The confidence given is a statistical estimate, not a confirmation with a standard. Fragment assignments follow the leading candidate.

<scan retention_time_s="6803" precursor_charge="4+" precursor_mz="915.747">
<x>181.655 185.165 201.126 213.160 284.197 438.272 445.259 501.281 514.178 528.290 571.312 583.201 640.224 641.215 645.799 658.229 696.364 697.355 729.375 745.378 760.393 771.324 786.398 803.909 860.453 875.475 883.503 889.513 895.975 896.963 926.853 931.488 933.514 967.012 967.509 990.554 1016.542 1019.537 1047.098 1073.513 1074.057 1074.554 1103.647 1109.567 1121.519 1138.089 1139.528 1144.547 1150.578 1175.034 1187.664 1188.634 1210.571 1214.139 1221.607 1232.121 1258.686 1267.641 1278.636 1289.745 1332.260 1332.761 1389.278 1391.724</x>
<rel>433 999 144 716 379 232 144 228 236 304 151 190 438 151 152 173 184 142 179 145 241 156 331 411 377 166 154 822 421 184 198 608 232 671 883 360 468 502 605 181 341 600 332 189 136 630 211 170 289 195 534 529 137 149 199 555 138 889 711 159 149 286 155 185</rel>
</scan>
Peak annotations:
mz,ion
438.272,y4
445.259,y9^2+
514.178,b5
583.201,b6-H2O
640.224,b7-H2O
641.215,b7-NH3
658.229,b7
771.324,b8
889.513,y9
990.554,y20^2+
1047.098,y21^2+
1103.647,y22^2+
1332.260,y27^2+
1332.761,y27^2+ isotope
Suggested sequence: (-17.03)-QSEEGSGIILSAEGLILTNNHVIAAAAKPPLGSPPPK - highly likely, 90%
Modifications: cyclisation to pyroglutamate on the N-terminus; Calculated monoisotopic mass: 3658.9570 Da; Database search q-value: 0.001; Protein match: Serine protease PepD (pepD, O53896); Precursor neutral mass: 3658.959 Da; Order taken from the database: Q1-G5, S6-G7, S11-L15, T18-K28, P29-S33, P34-K37
Probably mixed in: VIASTGADVAAALSGAIGAMSGPLHGGAPAR, 3+, precursor 916.15. Ions: b2 213.160, b3 284.197, y6 528.290, y11 1019.537, y12 1150.578, y14 1278.636, y15 1391.724

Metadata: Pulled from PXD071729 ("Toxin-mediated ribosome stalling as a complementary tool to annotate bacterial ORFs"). The specimen is from Mycobacterium tuberculosis H37Rv. Digest: trypsin. Recorded on Orbitrap Eclipse.